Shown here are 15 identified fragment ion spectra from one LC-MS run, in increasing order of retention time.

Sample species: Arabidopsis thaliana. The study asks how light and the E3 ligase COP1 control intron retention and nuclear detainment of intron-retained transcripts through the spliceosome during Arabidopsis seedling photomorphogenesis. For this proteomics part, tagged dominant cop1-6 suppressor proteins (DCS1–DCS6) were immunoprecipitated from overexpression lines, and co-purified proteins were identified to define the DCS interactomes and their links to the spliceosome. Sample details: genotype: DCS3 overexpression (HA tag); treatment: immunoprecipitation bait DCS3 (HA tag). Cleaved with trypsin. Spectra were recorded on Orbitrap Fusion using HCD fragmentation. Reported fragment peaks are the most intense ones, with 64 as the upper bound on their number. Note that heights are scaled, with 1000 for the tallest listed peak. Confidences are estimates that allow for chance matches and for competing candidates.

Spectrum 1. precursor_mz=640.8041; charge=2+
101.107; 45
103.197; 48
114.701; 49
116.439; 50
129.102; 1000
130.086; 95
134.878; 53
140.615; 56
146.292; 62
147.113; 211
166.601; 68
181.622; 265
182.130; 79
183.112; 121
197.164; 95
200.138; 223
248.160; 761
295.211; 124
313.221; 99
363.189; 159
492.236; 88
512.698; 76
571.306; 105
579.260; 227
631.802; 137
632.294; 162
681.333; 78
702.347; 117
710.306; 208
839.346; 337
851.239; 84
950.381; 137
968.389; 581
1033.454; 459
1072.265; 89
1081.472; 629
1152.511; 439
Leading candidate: KAIEEMSEDTK, 99%
Explained peaks: 129.102: y1-18, 248.160: y2, 1081.472: y9, 968.389: y8, 1033.454: b9, 1152.511: y10, 839.346: y7, 579.260: y5, 200.138: b2, 147.113: y1, 710.306: y6, 632.294: prec-17(2+), 363.189: y3, 631.802: prec-18(2+), 950.381: y8-18, 295.211: b3-18, 183.112: b2-17, 702.347: b6, 571.306: b5, 313.221: b3, 130.086: y1-17, 492.236: y4, 182.130: b2-18, 101.107: a1

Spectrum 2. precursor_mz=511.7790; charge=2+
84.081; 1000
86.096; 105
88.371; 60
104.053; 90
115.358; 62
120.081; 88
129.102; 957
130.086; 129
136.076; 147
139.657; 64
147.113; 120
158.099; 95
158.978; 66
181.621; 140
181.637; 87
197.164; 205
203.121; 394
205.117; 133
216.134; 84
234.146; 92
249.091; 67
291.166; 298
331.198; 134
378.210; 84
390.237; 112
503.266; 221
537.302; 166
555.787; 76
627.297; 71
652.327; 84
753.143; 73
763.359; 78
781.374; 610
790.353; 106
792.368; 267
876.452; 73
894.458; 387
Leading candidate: KIEDFVGSK, 99%
Explained peaks: 84.081: imm. K-17, 129.102: y1-18, 781.374: y7, 894.458: y8, 291.166: y3, 503.266: prec-17(2+), 537.302: y5, 130.086: y1-17, 147.113: y1, 390.237: y4, 86.096: imm. L/I, 234.146: y2, 120.081: imm. F, 216.134: y2-18, 652.327: y6, 763.359: y7-18, 876.452: b8

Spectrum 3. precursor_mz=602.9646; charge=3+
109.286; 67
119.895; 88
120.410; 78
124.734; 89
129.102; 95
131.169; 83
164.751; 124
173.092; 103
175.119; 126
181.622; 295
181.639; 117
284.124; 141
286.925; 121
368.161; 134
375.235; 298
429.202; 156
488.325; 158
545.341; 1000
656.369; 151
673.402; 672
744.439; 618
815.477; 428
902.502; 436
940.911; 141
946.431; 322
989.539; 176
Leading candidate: ATEEGTQTSSAAQGLTVR, 99%
Explained peaks: 545.341: y5, 673.402: y6, 744.439: y7, 902.502: y9, 815.477: y8, 375.235: y3, 989.539: y10, 488.325: y4, 656.369: y6-17, 284.124: b3-18, 175.119: y1, 173.092: b2

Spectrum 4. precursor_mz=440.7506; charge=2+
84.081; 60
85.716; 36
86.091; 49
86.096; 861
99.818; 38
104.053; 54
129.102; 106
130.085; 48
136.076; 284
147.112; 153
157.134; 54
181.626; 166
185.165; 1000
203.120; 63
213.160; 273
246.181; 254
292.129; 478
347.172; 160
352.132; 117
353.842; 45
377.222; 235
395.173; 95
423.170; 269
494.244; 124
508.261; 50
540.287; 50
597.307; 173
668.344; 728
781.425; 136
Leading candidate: VLAGYMVK, 99%
Explained peaks: 185.165: a2, 86.096: imm. L/I, 668.344: y6, 292.129: internal-AGY, 136.076: imm. Y, 213.160: b2, 423.170: internal-AGYM, 246.181: y2, 377.222: y3, 597.307: y5, 147.112: y1, 781.425: y7, 352.132: internal-GYM, 129.102: y1-18, 84.081: imm. K-17, 104.053: imm. M, 540.287: y4, 130.085: y1-17

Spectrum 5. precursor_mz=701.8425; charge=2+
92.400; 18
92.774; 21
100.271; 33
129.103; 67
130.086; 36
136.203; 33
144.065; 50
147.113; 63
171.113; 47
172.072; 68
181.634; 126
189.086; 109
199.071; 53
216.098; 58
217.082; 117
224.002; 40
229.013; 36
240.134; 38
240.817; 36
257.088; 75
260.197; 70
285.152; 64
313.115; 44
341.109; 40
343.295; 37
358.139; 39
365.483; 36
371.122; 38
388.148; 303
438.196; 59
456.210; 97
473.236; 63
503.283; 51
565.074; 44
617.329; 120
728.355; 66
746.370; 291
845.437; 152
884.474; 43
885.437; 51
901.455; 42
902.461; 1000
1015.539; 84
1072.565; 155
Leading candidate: DTNGLGVENNELK, 99%
Explained peaks: 902.461: y8, 388.148: b4, 746.370: y6, 1072.565: y10, 845.437: y7, 617.329: y5, 217.082: b2, 189.086: a2, 1015.539: y9, 260.197: y2, 172.072: internal-NG, 129.103: y1-18, 728.355: y6-18, 147.113: y1, 216.098: internal-TN, 199.071: b2-18, 503.283: y4, 885.437: y8-17, 171.113: internal-GL, 313.115: b3-18, 358.139: internal-ENN, 371.122: b4-17, 130.086: y1-17

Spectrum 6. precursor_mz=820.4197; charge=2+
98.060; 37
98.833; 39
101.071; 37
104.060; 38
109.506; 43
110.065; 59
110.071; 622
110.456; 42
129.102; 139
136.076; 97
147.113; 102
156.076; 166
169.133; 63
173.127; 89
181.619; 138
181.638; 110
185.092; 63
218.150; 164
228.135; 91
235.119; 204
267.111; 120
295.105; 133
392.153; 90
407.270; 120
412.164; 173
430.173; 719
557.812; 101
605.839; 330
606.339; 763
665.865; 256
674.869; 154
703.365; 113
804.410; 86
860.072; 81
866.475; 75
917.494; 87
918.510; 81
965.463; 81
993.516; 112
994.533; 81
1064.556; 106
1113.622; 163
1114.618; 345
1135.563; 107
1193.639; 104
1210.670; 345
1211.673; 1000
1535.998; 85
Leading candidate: YEHPPVLTVEEQAK, 99%
Explained peaks: 430.173: b3, 110.071: imm. H, 1210.670: y11, 605.839: y11(2+), 235.119: internal-HP, 412.164: b3-18, 218.150: y2, 1113.622: y10, 129.102: y1-18, 267.111: internal-EH, 703.365: y6, 1193.639: y11-17, 147.113: y1, 136.076: imm. Y, 917.494: y8, 804.410: y7, 101.071: imm. Q

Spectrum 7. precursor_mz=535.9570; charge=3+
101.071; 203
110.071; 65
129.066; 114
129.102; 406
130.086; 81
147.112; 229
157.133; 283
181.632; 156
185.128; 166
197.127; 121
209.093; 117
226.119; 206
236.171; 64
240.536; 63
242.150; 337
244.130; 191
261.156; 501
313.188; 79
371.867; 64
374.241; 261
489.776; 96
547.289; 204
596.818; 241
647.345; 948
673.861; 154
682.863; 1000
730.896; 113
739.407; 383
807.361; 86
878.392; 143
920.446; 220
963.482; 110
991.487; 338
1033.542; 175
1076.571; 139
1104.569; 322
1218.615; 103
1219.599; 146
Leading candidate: GALATVDRDYGILNK, 99%
Explained peaks: 682.863: y12(2+), 647.345: y11(2+), 261.156: y2, 129.102: y1-18, 739.407: y13(2+), 242.150: b3, 157.133: internal-AL-28, 374.241: y3, 596.818: y10(2+), 147.112: y1, 547.289: y9(2+), 101.071: a2, 244.130: y2-17, 185.128: internal-AL, 673.861: y12-18(2+), 129.066: b2, 730.896: y13-17(2+), 489.776: y8(2+), 130.086: y1-17, 313.188: b4

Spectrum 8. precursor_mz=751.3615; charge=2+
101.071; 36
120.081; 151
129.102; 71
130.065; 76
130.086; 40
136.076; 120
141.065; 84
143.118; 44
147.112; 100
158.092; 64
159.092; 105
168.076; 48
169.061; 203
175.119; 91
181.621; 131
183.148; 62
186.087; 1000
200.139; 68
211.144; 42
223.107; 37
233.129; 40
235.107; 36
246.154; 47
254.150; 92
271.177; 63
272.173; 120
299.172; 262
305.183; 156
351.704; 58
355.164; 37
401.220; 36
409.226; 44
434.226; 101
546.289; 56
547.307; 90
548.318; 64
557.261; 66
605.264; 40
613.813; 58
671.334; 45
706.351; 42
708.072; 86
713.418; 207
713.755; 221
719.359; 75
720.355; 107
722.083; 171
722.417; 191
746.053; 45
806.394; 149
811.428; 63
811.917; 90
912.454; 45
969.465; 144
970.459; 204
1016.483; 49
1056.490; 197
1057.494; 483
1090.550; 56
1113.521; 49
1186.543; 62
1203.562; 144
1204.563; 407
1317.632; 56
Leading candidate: ANIFSYSGDLESAK, 99%
Explained peaks: 186.087: b2, 299.172: b3, 169.061: b2-17, 1056.490: y10, 305.183: y3, 120.081: imm. F, 806.394: y8, 1203.562: y11, 969.465: y9, 136.076: imm. Y, 434.226: y4, 147.112: y1, 547.307: y5, 719.359: y7, 129.102: y1-18, 200.139: y2-18, 158.092: a2, 271.177: a3, 1186.543: y11-17, 168.076: b2-18, 130.086: y1-17, 235.107: internal-FS

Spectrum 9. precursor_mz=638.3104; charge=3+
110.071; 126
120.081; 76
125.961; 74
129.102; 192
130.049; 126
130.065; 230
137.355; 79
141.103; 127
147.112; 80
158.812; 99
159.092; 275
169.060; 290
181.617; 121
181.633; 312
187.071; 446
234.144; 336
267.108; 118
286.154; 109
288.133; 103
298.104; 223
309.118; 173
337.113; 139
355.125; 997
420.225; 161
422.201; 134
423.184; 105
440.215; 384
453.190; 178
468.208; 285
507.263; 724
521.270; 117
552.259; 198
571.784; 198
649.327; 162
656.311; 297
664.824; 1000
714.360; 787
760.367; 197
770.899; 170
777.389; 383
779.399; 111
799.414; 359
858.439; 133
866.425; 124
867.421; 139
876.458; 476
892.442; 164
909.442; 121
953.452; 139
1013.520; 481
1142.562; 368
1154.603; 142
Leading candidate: EGEGLVWEHVQQTWSK, 99%
Explained peaks: 664.824: y10(2+), 355.125: b4-18, 714.360: y11(2+), 507.263: y8(2+), 1013.520: y8, 876.458: y7, 187.071: b2, 777.389: y6, 1142.562: y9, 799.414: y13(2+), 234.144: y2, 656.311: y10-17(2+), 169.060: b2-18, 468.208: b5-18, 159.092: imm. W, 298.104: b3-18, 552.259: internal-VWEH, 571.784: y9(2+), 760.367: y6-17, 129.102: y1-18, 453.190: internal-WEH, 770.899: y12(2+), 892.442: y15(2+), 649.327: y5, 420.225: y3, 858.439: y7-18, 110.071: imm. H, 267.108: internal-EH, 521.270: y4, 286.154: internal-VW, 288.133: internal-TW, 147.112: y1

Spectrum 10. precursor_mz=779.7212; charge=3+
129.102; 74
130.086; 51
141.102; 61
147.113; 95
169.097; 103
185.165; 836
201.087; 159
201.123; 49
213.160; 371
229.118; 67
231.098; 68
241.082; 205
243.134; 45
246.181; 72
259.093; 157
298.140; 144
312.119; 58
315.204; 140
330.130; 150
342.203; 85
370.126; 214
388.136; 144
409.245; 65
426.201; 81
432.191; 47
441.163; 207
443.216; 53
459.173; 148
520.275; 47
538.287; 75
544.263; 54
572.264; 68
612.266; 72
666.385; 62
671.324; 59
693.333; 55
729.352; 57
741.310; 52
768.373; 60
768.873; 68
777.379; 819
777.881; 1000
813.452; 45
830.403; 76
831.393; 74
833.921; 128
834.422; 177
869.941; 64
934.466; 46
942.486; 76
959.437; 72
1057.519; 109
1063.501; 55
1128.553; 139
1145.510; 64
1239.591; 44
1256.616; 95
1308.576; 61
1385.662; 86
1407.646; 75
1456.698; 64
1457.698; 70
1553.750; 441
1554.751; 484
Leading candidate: LVEEEALPAEQADEFKEYVK, 99%
Explained peaks: 777.881: y13(2+) iso1, 185.165: a2, 777.379: y13(2+), 1554.751: y13 iso1, 1553.750: y13, 213.160: b2, 370.126: internal-EEE-18, 241.082: internal-EE-18, 834.422: y14(2+) iso1, 201.087: internal-EA, 259.093: internal-EE, 330.130: internal-EEA, 459.173: internal-EEEA, 388.136: internal-EEE, 298.140: internal-PAE, 1128.553: y9, 833.921: y14(2+), 1057.519: y8, 169.097: internal-PA, 147.113: y1, 1256.616: y10, 1385.662: y11, 342.203: b3, 426.201: internal-PAEQ, 942.486: y7, 538.287: y4, 129.102: y1-18, 246.181: y2, 612.266: internal-PAEQAD, 1457.698: y12 iso1, 231.098: internal-EE-28, 768.873: y13-17(2+), 229.118: internal-VE, 409.245: y3, 1456.698: y12, 666.385: y5, 141.102: internal-PA-28, 768.373: y13-18(2+), 671.324: b6, 312.119: internal-EEA-18, 693.333: y11(2+), 443.216: internal-EEAL, 130.086: y1-17, 201.123: internal-VE-28, 520.275: y4-18, 813.452: y6, 1239.591: y10-17
Looks chimeric with: M(ox)GINPIM(ox)MSAGELESGNAGEPAK/3 at m/z 779.36, with 315.204: y3, 432.191: b4, 830.403: y9, 959.437: y10

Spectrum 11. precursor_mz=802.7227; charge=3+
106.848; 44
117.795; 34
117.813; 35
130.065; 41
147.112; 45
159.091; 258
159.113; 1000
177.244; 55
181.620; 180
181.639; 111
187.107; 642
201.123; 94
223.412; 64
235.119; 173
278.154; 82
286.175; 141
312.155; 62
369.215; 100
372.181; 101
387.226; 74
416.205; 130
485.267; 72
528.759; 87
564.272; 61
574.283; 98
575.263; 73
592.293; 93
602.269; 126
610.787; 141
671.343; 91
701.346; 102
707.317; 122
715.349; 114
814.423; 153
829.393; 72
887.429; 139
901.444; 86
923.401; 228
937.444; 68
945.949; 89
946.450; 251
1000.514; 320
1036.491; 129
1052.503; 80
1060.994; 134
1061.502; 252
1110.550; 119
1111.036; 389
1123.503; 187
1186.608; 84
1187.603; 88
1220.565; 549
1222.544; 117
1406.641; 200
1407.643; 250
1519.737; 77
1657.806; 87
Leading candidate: SVVTEPHHIWPSLTDDQWMK, 99%
Explained peaks: 159.113: a2, 187.107: b2, 1220.565: y10, 1000.514: b9, 159.091: imm. W, 1061.502: y17(2+) iso1, 1407.643: y11 iso1, 923.401: y7, 1406.641: y11, 1123.503: y9, 235.119: internal-PH, 286.175: b3, 610.787: y10(2+), 887.429: b8, 1060.994: y17(2+), 1036.491: y8, 602.269: y10-17(2+), 707.317: y5, 1110.550: y18(2+), 372.181: internal-PHH, 369.215: b4-18, 574.283: y4-18, 201.123: internal-VT, 592.293: y4, 671.343: internal-PHHIW, 945.949: y15(2+), 1187.603: b10 iso1, 1186.608: b10, 278.154: y2, 1052.503: y17-17(2+), 1519.737: y12, 387.226: b4, 575.263: y4-17, 937.444: y15-17(2+), 147.112: y1

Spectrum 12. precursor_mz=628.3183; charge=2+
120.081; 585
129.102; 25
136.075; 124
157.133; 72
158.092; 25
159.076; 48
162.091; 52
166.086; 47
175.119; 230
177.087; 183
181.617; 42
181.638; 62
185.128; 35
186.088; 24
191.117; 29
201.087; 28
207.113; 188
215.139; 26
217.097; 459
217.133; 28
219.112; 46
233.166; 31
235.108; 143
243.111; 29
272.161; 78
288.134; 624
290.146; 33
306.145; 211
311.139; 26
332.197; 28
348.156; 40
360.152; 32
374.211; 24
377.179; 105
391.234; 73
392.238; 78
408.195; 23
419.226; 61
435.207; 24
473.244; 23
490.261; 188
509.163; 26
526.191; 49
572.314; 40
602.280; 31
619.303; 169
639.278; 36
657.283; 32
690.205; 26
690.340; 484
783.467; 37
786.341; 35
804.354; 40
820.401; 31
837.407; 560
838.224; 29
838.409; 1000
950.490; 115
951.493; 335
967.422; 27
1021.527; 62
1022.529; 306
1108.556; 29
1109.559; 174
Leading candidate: FSALFAELSDR, 99%
Explained peaks: 288.134: b3-18, 120.081: imm. F, 837.407: y7, 690.340: y6, 217.097: b2-18, 175.119: y1, 306.145: b3, 490.261: y4, 207.113: a2, 619.303: y5, 235.108: b2, 950.490: y8, 377.179: y3, 272.161: internal-SAL, 391.234: a4, 157.133: internal-AL-28, 1021.527: y9, 419.226: b4, 159.076: internal-SA, 219.112: internal-FA, 348.156: internal-FAE, 185.128: internal-AL, 290.146: y2, 360.152: y3-17, 602.280: y5-17, 191.117: internal-FA-28, 1108.556: y10, 201.087: internal-AE, 332.197: internal-ALF, 158.092: y1-17

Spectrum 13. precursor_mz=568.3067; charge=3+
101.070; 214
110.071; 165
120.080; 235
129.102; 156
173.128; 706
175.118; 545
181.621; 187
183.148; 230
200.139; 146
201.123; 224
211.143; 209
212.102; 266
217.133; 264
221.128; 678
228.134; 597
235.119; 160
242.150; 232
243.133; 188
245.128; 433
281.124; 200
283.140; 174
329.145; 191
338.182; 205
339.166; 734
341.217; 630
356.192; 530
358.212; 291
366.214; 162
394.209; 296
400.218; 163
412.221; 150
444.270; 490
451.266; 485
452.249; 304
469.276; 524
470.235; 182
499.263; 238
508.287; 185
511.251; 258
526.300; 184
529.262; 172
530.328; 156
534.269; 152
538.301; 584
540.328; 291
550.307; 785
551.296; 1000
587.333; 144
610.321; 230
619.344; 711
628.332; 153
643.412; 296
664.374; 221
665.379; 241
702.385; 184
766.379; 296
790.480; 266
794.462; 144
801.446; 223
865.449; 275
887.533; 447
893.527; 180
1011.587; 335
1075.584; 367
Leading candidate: TVGDGVVPLVM(ox)PFVEK, 90%
Explained peaks: 619.344: y5, 173.128: a2, 538.301: y9(2+), 1075.584: y9, 1011.587: y9-64, 766.379: y6, 865.449: y7, 511.251: b6-18, 120.080: imm. F, 610.321: b7-18, 201.123: b2, 801.446: y7-64, 329.145: internal-VGDG, 702.385: y6-64, 529.262: b6, 129.102: y1-18, 628.332: b7

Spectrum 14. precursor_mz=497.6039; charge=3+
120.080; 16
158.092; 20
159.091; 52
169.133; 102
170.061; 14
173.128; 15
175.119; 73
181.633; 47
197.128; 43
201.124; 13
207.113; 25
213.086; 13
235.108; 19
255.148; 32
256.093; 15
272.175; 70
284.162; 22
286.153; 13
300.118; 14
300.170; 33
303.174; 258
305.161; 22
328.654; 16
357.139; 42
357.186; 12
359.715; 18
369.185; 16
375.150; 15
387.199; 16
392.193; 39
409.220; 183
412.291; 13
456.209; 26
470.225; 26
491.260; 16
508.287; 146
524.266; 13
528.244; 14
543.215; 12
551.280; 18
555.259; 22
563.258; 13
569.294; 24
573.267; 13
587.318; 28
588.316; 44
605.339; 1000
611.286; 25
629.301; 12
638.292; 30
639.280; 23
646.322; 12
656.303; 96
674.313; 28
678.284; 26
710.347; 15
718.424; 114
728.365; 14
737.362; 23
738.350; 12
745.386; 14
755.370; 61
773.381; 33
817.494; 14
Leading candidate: WLGSETVLPVSFR, 99%
Explained peaks: 605.339: y5, 303.174: y5(2+), 409.220: y3, 508.287: y4, 718.424: y6, 169.133: internal-PV-28, 656.303: b6-18, 175.119: y1, 272.175: a2, 755.370: b7-18, 159.091: imm. W, 588.316: y5-17, 197.128: internal-PV, 392.193: y3-17, 773.381: b7, 300.170: b2, 674.313: b6, 207.113: internal-SF-28, 555.259: b5-18, 305.161: y2-17, 284.162: internal-PVS, 158.092: y1-17, 235.108: internal-SF, 359.715: y6(2+), 120.080: imm. F, 491.260: y4-17, 173.128: internal-TV-28, 375.150: internal-GSET, 745.386: a7, 817.494: y7, 573.267: b5, 201.124: internal-TV, 646.322: a6

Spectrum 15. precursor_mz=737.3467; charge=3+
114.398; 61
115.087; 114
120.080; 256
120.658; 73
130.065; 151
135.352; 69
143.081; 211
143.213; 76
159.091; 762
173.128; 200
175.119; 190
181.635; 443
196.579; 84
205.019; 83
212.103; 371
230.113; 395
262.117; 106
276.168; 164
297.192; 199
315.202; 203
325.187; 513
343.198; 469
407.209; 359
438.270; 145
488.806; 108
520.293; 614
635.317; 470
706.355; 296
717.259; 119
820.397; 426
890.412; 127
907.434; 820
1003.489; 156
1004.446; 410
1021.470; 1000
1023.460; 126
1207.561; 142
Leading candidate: AASLIGDFNNWNSNADIMTR, 99%
Explained peaks: 1021.470: y9, 907.434: y8, 159.091: imm. W, 520.293: y4, 325.187: b4-18, 635.317: y5, 343.198: b4, 820.397: y7, 1004.446: y9-17, 230.113: b3, 212.103: b3-18, 407.209: y3, 706.355: y6, 120.080: imm. F, 143.081: b2, 315.202: a4, 175.119: y1, 276.168: y2, 1003.489: b10, 438.270: b5-18, 1207.561: y10, 890.412: y8-17, 115.087: a2, 262.117: internal-FN